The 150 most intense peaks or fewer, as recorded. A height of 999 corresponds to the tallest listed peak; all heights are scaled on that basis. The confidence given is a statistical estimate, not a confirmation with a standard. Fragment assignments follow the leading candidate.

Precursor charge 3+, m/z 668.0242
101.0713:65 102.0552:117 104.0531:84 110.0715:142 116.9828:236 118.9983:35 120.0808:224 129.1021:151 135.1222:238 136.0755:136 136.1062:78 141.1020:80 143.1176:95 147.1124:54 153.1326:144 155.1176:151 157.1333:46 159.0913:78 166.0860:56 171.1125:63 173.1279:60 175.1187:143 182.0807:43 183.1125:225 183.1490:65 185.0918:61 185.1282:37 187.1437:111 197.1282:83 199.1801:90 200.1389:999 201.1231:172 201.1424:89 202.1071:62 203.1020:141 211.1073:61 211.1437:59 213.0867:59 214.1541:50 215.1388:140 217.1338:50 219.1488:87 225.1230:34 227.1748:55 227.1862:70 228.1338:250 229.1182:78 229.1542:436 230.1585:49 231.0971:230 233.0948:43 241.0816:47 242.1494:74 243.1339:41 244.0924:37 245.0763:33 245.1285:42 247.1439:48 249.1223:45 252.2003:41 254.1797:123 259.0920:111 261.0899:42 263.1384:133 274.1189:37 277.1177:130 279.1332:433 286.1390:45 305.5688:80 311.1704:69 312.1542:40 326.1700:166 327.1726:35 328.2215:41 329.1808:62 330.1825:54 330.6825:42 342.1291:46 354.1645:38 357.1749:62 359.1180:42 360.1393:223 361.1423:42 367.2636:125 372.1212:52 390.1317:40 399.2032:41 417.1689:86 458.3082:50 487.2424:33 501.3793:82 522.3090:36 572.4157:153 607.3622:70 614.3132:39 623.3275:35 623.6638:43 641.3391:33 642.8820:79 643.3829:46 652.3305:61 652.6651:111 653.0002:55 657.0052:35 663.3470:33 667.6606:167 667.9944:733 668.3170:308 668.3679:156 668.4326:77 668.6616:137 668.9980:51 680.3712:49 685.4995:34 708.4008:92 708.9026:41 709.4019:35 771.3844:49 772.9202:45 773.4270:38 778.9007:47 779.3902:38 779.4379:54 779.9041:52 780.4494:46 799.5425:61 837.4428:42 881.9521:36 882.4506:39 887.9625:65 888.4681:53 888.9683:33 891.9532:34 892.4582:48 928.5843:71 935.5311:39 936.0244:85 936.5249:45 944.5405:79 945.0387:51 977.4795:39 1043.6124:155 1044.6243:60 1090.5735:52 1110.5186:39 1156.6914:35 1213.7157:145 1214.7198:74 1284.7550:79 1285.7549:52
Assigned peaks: y1 = 153.1326, y2 = 254.1797, y3 = 367.2636, y4 = 501.3793, y5 = 572.4157, y6 = 685.4995, y7 = 799.5425, y8 = 928.5843, y9 = 1043.6124, y9++ = 522.3090, y10 = 1156.6914, y11 = 1213.7157, y11++ = 607.3622, y12 = 1284.7550, y12++ = 642.8820, y13++ = 708.4008, y14++ = 772.9202, y15++ = 837.4428, y16++ = 887.9625, b2 = 228.1338, b3 = 329.1808, y1-H2O = 135.1222, y1-NH3 = 136.1062, b2-NH3 = 211.1073, b3-H2O = 311.1704, b3-NH3 = 312.1542, a2 = 200.1389, int AGL = 242.1494, int GLD = 286.1390, int TEE-H2O = 342.1291, int ENI = 357.1749, int DEN = 359.1180, int TEE = 360.1393, int EEM-H2O = 372.1212, int EEM = 390.1317, imm E = 102.0552, imm M = 104.0531, a2 M+1 = 201.1424, int TEE M+1 = 361.1423, y12++ M+1 = 643.3829, y13++ M+1 = 708.9026, y13++ M+2 = 709.4019, y14++ M+1 = 773.4270, y16++ M+1 = 888.4681, y16++ M+2 = 888.9683, y9 M+1 = 1044.6243, y11 M+1 = 1214.7198, y12 M+1 = 1285.7549
Best match: NLTEEMAGLDENIAK[+6.0201]LTK[+6.0201] - 0.99
Modifications: a heavy SILAC label on K15 and a heavy SILAC label on K18
Chemical formula: C72[13C]12H144N22O31S
Calculated mass: 2001.0491 Da
Bond coverage: 16 of 17
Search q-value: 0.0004
Precursor neutral mass: 2001.051 Da
Order not fixed by the main ion series: N1-L2

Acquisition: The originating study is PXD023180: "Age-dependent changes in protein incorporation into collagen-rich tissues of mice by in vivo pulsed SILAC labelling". Sampled organism(s): Mus musculus. Bone/cartilage: DTT/IAA, 4 M GuHCl, trypsin; plasma and cryomilled skin: urea/SDS extraction, methanol/chloroform precipitation, trypsin; C18 SPE. Nano-LC (50 cm EASY-Spray, 60 min gradient) on Orbitrap Fusion Lumos or Q Exactive HF. The sample: treatment: pulsed SILAC heavy lysine diet. Cleaved with trypsin. Fragmented using HCD.